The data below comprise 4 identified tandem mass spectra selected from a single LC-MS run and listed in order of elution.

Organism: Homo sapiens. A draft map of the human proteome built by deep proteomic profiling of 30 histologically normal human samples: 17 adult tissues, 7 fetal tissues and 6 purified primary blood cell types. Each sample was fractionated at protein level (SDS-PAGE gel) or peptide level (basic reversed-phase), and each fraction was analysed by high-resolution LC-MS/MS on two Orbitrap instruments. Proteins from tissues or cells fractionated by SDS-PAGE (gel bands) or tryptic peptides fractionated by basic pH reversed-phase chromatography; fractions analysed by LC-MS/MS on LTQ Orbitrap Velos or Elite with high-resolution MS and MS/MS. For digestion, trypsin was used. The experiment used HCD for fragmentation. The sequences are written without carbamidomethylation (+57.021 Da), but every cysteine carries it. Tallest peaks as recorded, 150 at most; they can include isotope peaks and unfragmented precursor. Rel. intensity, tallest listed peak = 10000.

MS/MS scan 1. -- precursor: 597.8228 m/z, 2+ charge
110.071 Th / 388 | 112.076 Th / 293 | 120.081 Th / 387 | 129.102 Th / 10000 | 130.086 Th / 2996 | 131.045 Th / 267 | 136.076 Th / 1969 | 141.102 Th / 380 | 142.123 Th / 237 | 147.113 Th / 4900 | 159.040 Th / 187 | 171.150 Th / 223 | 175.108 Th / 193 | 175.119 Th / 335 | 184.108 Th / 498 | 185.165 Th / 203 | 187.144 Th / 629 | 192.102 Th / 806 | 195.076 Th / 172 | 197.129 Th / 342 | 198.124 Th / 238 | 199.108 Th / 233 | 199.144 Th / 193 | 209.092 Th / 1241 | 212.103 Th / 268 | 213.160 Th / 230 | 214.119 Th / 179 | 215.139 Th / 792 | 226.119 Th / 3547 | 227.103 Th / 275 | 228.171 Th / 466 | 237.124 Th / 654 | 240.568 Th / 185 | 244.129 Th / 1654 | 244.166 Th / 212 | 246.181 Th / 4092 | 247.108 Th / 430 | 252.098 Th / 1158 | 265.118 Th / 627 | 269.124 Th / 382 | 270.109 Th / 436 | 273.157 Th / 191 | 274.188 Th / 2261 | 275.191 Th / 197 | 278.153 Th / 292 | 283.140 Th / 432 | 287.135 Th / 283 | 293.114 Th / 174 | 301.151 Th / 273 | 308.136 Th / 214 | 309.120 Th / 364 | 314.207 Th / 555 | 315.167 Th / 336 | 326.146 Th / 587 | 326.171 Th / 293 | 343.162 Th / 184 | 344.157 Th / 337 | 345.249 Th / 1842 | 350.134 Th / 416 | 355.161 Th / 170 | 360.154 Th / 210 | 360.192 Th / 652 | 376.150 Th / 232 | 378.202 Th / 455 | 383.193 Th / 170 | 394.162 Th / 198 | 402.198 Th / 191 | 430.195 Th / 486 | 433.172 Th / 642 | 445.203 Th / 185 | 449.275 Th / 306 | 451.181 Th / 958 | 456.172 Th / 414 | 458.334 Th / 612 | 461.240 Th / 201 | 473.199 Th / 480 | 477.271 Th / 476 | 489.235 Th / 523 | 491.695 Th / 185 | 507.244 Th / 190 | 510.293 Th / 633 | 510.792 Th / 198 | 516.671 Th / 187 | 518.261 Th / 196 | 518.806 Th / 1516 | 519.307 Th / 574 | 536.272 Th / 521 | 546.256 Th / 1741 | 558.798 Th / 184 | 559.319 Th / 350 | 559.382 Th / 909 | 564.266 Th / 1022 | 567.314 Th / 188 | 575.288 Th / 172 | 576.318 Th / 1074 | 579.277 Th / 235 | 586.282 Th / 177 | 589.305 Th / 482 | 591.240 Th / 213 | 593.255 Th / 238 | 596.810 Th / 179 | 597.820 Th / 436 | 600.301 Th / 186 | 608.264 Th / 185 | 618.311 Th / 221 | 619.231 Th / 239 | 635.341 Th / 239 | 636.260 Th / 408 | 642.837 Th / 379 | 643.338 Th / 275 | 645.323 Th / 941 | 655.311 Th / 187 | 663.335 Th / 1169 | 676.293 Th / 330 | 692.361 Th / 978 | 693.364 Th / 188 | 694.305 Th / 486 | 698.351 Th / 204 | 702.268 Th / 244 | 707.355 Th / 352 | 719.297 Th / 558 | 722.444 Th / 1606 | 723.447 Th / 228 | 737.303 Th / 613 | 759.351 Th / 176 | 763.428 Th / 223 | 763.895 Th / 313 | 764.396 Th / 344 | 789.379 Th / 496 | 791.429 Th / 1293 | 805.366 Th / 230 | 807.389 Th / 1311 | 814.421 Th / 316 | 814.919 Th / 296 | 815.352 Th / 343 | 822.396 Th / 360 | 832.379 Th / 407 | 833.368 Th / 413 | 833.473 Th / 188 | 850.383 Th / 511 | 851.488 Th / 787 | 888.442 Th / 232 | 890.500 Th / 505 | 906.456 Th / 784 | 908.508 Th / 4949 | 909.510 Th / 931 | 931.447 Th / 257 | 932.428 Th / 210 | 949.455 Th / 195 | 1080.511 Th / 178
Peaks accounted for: 129.102 y1-H2O+, 908.508 y8+, 147.113 y1+, 246.181 y2+, 130.086 y1-NH3+, 136.076 imm Y, 345.249 y3+, 722.444 y6+, 518.806 y9++, 451.181 int(GEYT), 909.510 y8+ isotope, 559.382 y5+, 851.488 y7+, 360.192 int(YTL-H2O), 510.293 y9-NH3++, 737.303 b6+, 458.334 y4+, 326.146 b3-H2O+, 519.307 y9++ isotope, 719.297 b6-H2O+, 314.207 int(TLV), 890.500 y8-H2O+, 589.305 parent-NH3++, 473.199 b4+, 477.271 int(YTLV), 228.171 y2-H2O+, 378.202 int(YTL), 270.109 b2-NH3+, 597.820 parent++, 350.134 int(GEY), 456.172 b4-NH3+, 833.368 b7-NH3+, 636.260 b5+, 832.379 b7-H2O+, 269.124 b2-H2O+, 344.157 b3+, 315.167 int(KGE), 287.135 b2+, 131.045 a1+, 931.447 b8-H2O+, 619.231 b5-NH3+, 376.150 int(EYT-H2O), 723.447 y6+ isotope, 360.154 b6-H2O++, 932.428 b8-NH3+, 394.162 int(EYT), 510.792 y9-NH3++ isotope, 949.455 b8+, 507.244 int(EYTL), 833.473 y7-H2O+, 159.040 b1+, 445.203 a4+, 608.264 a5+
Interpretation: [+43.0058]-DKGEYTLVVK
Match probability: 0.99

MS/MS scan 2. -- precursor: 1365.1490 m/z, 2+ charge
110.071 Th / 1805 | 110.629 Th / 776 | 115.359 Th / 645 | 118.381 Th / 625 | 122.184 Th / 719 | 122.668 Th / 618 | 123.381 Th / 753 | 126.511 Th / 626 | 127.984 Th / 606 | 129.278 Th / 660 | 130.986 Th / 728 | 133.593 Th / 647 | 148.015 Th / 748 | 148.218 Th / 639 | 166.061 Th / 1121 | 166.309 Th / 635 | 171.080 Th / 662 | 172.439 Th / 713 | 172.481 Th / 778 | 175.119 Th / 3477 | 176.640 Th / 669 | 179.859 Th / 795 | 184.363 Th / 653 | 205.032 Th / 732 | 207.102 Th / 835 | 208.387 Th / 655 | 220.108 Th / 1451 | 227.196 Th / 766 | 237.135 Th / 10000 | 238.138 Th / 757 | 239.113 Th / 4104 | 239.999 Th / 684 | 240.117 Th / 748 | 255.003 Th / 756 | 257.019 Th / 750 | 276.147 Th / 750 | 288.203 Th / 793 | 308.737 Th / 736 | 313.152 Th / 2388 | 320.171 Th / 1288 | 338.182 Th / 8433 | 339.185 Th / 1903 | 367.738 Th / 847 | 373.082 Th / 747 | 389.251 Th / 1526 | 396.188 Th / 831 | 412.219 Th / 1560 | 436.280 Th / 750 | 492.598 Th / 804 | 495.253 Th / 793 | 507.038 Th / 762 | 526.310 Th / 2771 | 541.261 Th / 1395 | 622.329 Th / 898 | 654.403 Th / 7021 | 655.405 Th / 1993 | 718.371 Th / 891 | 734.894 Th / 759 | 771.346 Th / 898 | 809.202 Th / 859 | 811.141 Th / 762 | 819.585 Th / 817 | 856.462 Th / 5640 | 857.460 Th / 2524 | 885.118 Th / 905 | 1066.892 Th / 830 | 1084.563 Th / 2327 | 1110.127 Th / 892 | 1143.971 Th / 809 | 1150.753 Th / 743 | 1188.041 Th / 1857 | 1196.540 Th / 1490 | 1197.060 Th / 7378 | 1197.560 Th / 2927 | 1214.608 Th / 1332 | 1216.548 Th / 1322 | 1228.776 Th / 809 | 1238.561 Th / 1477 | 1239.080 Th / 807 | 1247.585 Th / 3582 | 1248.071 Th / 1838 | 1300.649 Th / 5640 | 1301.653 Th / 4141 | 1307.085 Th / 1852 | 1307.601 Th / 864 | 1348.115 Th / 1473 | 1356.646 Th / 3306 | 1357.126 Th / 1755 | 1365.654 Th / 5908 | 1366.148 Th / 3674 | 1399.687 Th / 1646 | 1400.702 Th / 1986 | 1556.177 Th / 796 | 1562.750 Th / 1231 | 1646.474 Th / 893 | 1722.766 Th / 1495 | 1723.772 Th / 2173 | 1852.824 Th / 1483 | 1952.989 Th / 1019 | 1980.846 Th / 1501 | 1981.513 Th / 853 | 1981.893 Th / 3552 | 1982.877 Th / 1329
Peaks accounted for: 237.135 b2+, 338.182 b3+, 654.403 y5+, 856.462 y7+, 1300.649 y11+, 1301.653 y11+ isotope, 239.113 int(HT), 175.119 y1+, 526.310 y4+, 857.460 y7+ isotope, 313.152 int(PSGA), 655.405 y5+ isotope, 339.185 b3+ isotope, 1188.041 y21-NH3++, 1307.085 y23-NH3++, 110.071 imm H, 412.219 int(PSGAV), 389.251 y3+, 1238.561 y22-NH3++, 541.261 int(PSGAVE), 320.171 b3-H2O+, 288.203 y2+, 238.138 b2+ isotope, 240.117 int(HT) isotope
Interpretation: VHTPSGAVEECYVSELDSDKHTIR
Match probability: 0.90

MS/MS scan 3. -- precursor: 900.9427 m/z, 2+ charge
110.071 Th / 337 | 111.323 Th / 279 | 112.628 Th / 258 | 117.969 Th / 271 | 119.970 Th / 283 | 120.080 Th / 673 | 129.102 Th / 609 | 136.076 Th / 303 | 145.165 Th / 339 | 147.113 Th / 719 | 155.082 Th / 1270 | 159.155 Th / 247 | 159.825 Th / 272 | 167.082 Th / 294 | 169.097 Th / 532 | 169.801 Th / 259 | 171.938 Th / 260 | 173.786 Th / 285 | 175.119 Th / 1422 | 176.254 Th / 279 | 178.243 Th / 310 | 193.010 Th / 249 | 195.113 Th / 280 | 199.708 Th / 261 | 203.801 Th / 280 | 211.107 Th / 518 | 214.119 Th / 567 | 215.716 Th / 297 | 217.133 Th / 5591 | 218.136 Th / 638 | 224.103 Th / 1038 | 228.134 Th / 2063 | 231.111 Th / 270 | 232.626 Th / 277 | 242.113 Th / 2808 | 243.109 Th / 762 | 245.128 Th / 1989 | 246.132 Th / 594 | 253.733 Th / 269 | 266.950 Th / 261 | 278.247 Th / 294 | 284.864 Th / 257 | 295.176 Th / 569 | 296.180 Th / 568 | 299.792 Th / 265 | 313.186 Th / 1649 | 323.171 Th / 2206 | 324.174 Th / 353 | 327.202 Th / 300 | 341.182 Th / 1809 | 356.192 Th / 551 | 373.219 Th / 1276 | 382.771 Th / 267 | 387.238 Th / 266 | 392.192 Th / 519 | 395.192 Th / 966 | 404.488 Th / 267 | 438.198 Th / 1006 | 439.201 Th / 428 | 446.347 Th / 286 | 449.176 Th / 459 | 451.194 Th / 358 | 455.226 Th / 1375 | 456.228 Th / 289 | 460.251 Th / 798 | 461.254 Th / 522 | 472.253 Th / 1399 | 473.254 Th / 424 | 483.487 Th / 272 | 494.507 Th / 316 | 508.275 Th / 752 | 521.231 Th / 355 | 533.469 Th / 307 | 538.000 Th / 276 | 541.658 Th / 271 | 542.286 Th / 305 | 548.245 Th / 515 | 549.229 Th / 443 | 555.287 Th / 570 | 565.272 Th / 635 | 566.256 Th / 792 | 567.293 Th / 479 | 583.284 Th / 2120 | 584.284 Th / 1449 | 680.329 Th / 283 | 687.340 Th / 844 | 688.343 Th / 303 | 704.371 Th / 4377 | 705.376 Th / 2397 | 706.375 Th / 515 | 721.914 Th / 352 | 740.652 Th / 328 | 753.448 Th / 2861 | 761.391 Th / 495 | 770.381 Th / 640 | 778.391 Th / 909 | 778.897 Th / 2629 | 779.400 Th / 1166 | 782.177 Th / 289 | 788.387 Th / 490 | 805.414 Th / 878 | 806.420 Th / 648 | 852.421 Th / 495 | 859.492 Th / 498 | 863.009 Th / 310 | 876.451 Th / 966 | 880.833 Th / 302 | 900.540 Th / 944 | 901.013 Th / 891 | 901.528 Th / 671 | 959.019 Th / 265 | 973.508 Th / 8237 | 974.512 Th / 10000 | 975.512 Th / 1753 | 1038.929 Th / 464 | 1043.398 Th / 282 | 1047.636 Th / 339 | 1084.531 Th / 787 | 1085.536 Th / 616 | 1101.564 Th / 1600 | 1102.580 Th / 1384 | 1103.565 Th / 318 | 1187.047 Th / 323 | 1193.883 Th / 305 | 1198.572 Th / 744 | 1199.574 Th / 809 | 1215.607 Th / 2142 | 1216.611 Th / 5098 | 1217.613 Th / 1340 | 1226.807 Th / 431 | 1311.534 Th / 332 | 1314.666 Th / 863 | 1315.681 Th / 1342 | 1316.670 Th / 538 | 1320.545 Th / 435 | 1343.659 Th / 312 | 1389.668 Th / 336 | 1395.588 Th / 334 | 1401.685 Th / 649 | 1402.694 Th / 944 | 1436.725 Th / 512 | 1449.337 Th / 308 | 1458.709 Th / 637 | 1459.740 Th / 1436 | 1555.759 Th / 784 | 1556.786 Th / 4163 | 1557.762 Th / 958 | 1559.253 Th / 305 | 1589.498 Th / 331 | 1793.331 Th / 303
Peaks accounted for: 974.512 y9+ isotope, 973.508 y9+, 217.133 a2+, 1216.611 y11+, 704.371 y6+, 1556.786 y15+, 242.113 int(PGS), 778.897 y15++, 705.376 y6+ isotope, 245.128 b2+, 341.182 int(PGSV), 975.512 y9+ 2nd isotope, 1101.564 y10+, 175.119 y1+, 1315.681 y12+, 1217.613 y11+ isotope, 373.219 y3+, 155.082 int(PG), 779.400 y15++ isotope, 224.103 int(PGS-H2O), 876.451 y8+, 1402.694 y13+, 805.414 y7+, 687.340 y6-NH3+, 1199.574 y11-NH3+, 460.251 y4+, 1084.531 y10-NH3+, 1198.572 y11-H2O+, 120.080 imm F, 806.420 y7+ isotope, 770.381 y15-NH3++, 218.136 a2+ isotope, 1085.536 y10-NH3+ isotope, 246.132 b2+ isotope, 356.192 y3-NH3+, 169.097 int(PA), 461.254 y4+ isotope, 706.375 y6+ 2nd isotope, 852.421 y16++, 788.387 y7-NH3+, 567.293 b6-H2O+, 542.286 y10-H2O++, 688.343 y6-NH3+ isotope
Interpretation: PFPGSVN[+0.9840]QPATPFSPTR
Match probability: 0.90

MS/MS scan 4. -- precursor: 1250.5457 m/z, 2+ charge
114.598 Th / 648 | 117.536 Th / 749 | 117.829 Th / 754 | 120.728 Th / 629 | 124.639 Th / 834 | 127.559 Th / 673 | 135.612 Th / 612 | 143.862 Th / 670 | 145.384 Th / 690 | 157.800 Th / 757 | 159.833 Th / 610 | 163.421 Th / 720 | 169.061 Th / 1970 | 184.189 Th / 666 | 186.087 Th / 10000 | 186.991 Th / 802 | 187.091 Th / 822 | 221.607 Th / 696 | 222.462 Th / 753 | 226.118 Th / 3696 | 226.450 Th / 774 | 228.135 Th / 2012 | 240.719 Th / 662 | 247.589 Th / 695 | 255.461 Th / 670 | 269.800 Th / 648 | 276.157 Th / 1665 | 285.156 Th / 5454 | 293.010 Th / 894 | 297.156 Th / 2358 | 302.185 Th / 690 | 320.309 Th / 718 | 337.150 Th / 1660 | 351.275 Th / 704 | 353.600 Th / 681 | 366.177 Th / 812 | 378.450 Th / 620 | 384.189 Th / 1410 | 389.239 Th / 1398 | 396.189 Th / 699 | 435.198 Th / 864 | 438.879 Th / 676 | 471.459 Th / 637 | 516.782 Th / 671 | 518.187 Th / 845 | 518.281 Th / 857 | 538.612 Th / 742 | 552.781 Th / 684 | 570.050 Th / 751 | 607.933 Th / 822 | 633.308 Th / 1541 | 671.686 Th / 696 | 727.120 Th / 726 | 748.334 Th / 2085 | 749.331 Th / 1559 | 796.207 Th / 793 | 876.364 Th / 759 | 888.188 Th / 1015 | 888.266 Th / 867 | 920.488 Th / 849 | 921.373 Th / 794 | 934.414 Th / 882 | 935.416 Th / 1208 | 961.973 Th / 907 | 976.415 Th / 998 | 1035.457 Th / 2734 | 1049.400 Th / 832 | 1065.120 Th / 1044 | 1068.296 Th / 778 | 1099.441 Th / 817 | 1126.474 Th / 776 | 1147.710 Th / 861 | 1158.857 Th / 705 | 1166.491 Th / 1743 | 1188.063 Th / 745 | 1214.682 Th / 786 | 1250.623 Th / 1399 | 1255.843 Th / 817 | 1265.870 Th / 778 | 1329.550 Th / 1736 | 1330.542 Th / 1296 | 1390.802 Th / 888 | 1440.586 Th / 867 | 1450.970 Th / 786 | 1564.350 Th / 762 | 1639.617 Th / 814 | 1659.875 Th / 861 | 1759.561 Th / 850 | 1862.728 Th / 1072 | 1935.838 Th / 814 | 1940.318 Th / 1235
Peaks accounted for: 186.087 b2+, 285.156 b3+, 1035.457 y8+, 297.156 int(PQA), 748.334 y6+, 169.061 b2-NH3+, 1166.491 y9+, 276.157 y2+, 749.331 y6+ isotope, 633.308 y5+, 384.189 int(PQAS), 389.239 y3+, 935.416 y7+ isotope, 934.414 y7+, 1440.586 y11-H2O+, 518.281 y4+, 518.187 int(TWDD), 187.091 b2+ isotope, 396.189 b4-NH3+
Interpretation: GQVQPQASNMEYMTWDDELEK picked at isotope +1
Match probability: 0.90